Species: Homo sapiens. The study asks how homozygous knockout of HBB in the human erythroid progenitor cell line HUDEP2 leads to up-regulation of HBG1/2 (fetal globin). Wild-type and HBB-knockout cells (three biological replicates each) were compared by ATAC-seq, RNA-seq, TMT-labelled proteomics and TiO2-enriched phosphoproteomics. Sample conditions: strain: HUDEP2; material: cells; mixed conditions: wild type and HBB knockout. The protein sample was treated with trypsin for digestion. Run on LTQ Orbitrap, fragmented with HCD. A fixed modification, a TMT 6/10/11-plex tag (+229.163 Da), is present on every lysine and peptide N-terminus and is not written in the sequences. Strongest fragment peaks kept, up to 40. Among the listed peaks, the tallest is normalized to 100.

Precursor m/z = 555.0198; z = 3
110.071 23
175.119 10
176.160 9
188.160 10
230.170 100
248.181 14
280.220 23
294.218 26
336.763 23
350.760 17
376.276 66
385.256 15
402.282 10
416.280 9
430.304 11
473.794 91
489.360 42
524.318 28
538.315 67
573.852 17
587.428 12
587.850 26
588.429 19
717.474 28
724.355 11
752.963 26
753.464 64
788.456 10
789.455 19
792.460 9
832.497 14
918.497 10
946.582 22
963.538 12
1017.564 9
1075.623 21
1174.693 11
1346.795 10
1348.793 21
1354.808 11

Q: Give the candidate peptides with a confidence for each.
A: KLMDEVIK (99%)

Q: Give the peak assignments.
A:
| m/z | ion |
|---|---|
| 230.17 | cleaved tag |
| 294.22 | b1^2+ |
| 350.76 | b2^2+ |
| 376.28 | y1 |
| 416.28 | b3^2+ |
| 473.79 | b4^2+ |
| 489.36 | y2 |
| 538.32 | b5^2+ |
| 587.43 | b1 |
| 587.85 | b6^2+ |
| 588.43 | y3 |
| 717.47 | y4 |
| 832.50 | y5 |
| 946.58 | b4 |
| 963.54 | y6 |
| 1075.62 | b5 |
| 1174.69 | b6 |

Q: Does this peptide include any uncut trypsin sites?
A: Uncut after K1; total 1.

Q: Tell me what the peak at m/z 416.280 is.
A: m/z 416.280 corresponds to b3^2+, i.e. the first 3 residues (KLM), charge 2+.